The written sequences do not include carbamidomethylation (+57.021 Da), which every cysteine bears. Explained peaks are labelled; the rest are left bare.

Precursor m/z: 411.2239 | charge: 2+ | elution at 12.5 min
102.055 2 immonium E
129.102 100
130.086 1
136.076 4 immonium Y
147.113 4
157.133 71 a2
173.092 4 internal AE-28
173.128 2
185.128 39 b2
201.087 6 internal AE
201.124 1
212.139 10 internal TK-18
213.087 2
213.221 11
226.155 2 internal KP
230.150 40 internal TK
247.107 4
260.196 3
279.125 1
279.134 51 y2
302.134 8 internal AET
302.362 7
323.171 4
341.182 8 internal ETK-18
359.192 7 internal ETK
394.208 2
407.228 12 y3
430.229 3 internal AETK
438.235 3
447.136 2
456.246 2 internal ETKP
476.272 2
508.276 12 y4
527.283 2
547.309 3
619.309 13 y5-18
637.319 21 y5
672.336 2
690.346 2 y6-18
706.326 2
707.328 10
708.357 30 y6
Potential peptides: {"LAETKPY": 0.99}
Mods: none
Calculated monoisotopic mass: 820.4331 Da
Error: +0.2 ppm
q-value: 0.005
Source protein: NADH-quinone oxidoreductase subunit D (nuoD, Q5ZRU1)
Location: 50-56
Organism: Legionella pneumophila
Measured neutral mass: 820.433 Da
Cleavage: one end was not made by the enzyme
Residues whose order the peaks leave open: P6-Y7

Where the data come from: Source organism: Legionella pneumophila. For digestion, trypsin was used. Instrument: Q Exactive, HCD.